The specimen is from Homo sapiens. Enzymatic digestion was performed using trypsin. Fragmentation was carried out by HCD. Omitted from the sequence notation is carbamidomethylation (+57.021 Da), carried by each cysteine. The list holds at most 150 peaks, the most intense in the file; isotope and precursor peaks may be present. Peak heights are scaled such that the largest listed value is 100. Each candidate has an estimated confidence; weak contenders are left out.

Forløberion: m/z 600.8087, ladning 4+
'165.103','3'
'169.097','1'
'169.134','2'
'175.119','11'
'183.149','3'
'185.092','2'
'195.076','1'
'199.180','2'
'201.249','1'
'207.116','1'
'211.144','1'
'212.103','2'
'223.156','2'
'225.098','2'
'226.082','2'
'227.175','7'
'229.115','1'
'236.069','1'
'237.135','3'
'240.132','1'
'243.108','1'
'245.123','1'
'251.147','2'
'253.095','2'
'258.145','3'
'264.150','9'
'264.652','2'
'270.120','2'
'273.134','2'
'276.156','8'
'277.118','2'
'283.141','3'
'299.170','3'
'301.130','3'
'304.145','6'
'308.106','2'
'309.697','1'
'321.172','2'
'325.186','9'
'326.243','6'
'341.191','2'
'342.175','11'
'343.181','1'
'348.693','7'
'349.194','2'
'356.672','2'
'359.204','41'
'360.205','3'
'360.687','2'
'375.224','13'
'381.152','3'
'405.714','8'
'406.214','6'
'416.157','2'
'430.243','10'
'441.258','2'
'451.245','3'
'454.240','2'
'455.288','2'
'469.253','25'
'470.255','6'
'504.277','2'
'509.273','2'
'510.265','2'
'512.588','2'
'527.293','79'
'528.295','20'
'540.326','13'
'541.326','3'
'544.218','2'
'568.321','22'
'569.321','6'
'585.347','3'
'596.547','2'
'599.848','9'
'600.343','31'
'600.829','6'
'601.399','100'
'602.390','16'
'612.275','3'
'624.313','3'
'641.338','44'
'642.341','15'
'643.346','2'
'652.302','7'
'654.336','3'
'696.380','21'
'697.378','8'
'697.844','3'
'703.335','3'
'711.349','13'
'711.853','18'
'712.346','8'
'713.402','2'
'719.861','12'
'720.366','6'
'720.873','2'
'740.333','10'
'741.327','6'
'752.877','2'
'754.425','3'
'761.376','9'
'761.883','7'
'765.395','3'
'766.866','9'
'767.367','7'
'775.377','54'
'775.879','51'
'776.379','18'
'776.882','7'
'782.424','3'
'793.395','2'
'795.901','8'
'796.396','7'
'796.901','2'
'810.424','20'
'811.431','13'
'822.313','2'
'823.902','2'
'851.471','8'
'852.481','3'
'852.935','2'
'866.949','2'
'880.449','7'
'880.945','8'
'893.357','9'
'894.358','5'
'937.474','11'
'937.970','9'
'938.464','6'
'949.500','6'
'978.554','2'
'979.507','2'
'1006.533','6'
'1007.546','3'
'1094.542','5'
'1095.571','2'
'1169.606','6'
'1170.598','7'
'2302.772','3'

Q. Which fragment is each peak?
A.
  169.097 int. PA
  175.119 y1
  183.149 int. PL-CO
  185.092 int. PS
  211.144 int. PL
  212.103 int. NP
  225.098 int. HN[Deamidated]-CO
  237.135 b2-NH3
  243.108 int. QN
  245.123 y2-NH3
  253.095 int. HN[Deamidated]
  264.150 y5^2
  264.652 y5^2 isotope
  273.134 int. YH-CO
  283.141 int. NPA
  301.130 int. YH
  321.172 y6^2
  325.186 int. PLN
  341.191 y3-H2O
  342.175 y3-NH3
  343.181 y3-NH3 isotope
  348.693 b7^2
  349.194 b7^2 isotope
  359.204 y3
  360.205 y3 isotope
  381.152 int. HN[Deamidated]Q
  405.714 b8^2
  406.214 b8^2 isotope
  416.157 int. YHN[Deamidated]
  430.243 y4
  441.258 a5
  451.245 b5-H2O
  454.240 b9^2
  469.253 b5
  470.255 b5 isotope
  510.265 y5-NH3
  527.293 y5
  528.295 y5 isotope
  540.326 a6
  541.326 a6 isotope
  544.218 int. YHN[Deamidated]Q
  568.321 b6
  569.321 b6 isotope
  596.547 p-NH3^4
  612.275 int. PVYHN[Deamidated]
  624.313 y6-NH3
  641.338 y6
  642.341 y6 isotope
  643.346 y6 2nd isotope
  696.380 b7
  697.378 b7 isotope
  697.844 y12^2
  711.349 b13^2
  711.853 b13^2 isotope
  740.333 int. PVYHN[Deamidated]Q
  754.425 y7
  766.866 b14-NH3^2
  767.367 b14-NH3^2 isotope
  775.377 b14^2
  775.879 b14^2 isotope
  776.379 b14^2 2nd isotope
  776.882 b14^2 3rd isotope
  782.424 a8
  793.395 b8-NH3
  795.901 y14^2
  796.396 y14^2 isotope
  796.901 y14^2 2nd isotope
  810.424 b8
  811.431 b8 isotope
  823.902 b15^2
  851.471 y8
  852.481 y8 isotope
  852.935 y15^2
  880.449 b16^2
  880.945 b16^2 isotope
  937.474 b17^2
  937.970 b17^2 isotope
  938.464 b17^2 2nd isotope
  978.554 a10
  1006.533 b10
  1169.606 b11

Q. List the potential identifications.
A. RPAGSVQNPVYHN[Deamidated]QPLNPAPSR, probability 0.95